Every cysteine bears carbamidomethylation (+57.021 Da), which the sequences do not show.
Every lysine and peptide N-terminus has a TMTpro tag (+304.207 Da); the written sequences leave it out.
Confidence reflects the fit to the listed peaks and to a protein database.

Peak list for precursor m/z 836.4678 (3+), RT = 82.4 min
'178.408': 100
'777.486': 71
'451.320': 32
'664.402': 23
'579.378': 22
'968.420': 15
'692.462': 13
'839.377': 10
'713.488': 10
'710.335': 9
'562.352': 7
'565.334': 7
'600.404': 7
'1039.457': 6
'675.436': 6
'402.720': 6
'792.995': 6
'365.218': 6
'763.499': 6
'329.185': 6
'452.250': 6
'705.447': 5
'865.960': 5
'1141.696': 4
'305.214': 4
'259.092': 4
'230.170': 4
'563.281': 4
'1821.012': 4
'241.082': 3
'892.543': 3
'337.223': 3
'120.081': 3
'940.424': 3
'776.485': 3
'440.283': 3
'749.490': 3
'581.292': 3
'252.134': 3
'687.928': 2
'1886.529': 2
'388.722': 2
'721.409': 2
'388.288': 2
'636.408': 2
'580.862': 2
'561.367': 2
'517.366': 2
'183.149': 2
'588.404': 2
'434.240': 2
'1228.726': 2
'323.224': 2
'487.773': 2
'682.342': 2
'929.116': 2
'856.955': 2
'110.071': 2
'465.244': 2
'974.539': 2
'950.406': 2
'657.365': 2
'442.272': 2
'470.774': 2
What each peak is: y1+ +K 451.320, y2+ +Q 579.378, y3+ +L 692.462, y4+ +A 763.499, y5+ +E 892.543, y13++ 865.960, b1+ +M[+15.9949] 452.250, b2+ +L 565.334, b3+ +V 664.402, b4+ +I 777.486, b8+ 1141.696, b9+ +S 1228.726, y2-H2O+ 561.367, y2-NH3+ 562.352, y3-NH3+ 675.436, y13-H2O++ 856.955, b3-CH4SO+ 600.404, b4-CH4SO+ 713.488, a3+ 636.408, a4+ 749.490, int EE-H2O 241.082, int PPG 252.134, int EE 259.092, int IPPG 365.218, int PPGLSE 581.292, tag ion 305.214
Best candidate: M[+15.9949]LVIPPGLSEEEEALQK
Certainty: 0.99
Modifications: oxidation on M1 | Calculated monoisotopic mass: 2506.3850 Da | Explained intensity: 53% | Backbone bonds with an ion: 11 of 16 | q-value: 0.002 | Protein's organism: Homo sapiens | Neutral mass: 2506.382 Da | Residues whose order the peaks leave open: P5-L8

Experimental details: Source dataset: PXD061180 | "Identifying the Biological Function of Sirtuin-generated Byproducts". The sample material stems from Homo sapiens. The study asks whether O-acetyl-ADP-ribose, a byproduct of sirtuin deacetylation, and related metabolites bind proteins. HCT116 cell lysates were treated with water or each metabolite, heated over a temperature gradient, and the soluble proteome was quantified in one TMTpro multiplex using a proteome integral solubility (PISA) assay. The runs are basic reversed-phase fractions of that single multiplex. Recorded for this sample: strain: HCT116; material: cell lysate; extract: soluble fraction after 48-58 °C heat gradient; multiplexed treatments: water control, O-acetyl-ADP-ribose, ADP-ribose, nicotinamide, NAD, AMP (1 mM each). Digestion was done with trypsin. The mass spectrometer used was Orbitrap Fusion Lumos, with HCD as the fragmentation method.